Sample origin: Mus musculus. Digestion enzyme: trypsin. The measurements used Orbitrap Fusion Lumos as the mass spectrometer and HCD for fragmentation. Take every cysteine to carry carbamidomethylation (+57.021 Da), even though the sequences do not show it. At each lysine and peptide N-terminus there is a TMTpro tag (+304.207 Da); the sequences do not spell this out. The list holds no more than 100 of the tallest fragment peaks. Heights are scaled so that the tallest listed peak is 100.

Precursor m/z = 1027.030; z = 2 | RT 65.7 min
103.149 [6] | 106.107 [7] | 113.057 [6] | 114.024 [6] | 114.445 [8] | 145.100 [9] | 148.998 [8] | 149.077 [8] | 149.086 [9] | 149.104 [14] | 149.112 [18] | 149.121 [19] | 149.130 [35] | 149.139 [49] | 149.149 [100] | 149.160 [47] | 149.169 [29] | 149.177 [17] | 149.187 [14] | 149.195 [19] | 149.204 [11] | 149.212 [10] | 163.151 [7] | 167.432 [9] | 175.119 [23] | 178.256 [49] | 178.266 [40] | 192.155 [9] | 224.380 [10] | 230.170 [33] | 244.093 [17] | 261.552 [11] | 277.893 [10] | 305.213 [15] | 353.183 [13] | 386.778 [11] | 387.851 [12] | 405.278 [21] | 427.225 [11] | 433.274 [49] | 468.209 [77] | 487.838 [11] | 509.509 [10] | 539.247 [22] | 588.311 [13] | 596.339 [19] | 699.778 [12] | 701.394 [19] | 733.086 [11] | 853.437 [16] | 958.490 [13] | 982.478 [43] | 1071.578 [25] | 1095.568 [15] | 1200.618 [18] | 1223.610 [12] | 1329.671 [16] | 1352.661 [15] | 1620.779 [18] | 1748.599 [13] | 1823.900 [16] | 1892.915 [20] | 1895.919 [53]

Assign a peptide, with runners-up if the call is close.
  QYQEEIQELNEVAR (99%)

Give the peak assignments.
175.119 [y1] | 305.213 [intact tag] | 405.278 [a1] | 433.274 [b1] | 588.311 [y5] | 596.339 [b2] | 701.394 [y6] | 853.437 [b4] | 958.490 [y8] | 982.478 [b5] | 1071.578 [y9] | 1095.568 [b6] | 1200.618 [y10] | 1223.610 [b7] | 1329.671 [y11] | 1352.661 [b8] | 1620.779 [y13]

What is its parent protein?
FGFR1 oncogene partner 2 homolog (Fgfr1op2, Q9CRA9), residues 45 to 58.